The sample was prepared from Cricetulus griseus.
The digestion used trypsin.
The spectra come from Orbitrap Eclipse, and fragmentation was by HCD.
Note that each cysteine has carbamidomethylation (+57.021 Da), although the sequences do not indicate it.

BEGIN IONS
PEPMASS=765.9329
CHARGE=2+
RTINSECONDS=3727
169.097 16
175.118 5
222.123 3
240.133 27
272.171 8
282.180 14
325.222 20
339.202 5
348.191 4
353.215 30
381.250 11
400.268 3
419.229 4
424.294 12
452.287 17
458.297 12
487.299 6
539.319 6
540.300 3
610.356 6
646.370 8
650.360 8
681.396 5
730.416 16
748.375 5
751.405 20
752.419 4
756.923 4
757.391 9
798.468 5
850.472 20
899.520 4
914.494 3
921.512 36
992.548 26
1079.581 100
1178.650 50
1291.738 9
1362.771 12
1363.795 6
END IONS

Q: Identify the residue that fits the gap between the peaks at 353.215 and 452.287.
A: Subtraction gives 99.072, which matches the residue mass of valine (V) (99.068).

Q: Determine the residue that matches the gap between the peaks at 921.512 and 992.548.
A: Between the peaks lies a gap of 71.036, matching alanine (A), for which the residue mass is 71.037.

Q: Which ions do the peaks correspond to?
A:
175.118,y1
272.171,y2
400.268,y3
487.299,y4
650.360,y5
751.405,y6
850.472,y7
921.512,y8
992.548,y9
1079.581,y10
540.300,y10(2+)
1178.650,y11
1291.738,y12
646.370,y12(2+)
1362.771,y13
730.416,y14(2+)
169.097,b2
240.133,b3
353.215,b4
452.287,b5
539.319,b6
610.356,b7
681.396,b8
222.123,b3-H2O
325.222,a4
424.294,a5
756.923,precursor-H2O(2+)
282.180,int(PAL)
381.250,int(PALV)

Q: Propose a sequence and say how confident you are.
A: APALVSAAVTYSKPR 0.99

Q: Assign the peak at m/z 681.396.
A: m/z: 681.396 | Ion: b8 | Description: the first 8 residues (APALVSAA), charge 1+

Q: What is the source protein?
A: ATP synthase subunit g, mitochondrial-like isoform X2 (LOC113834006, A0A9J7GLB9), residues 77 to 91 (not unique: other genes encoding it, 3).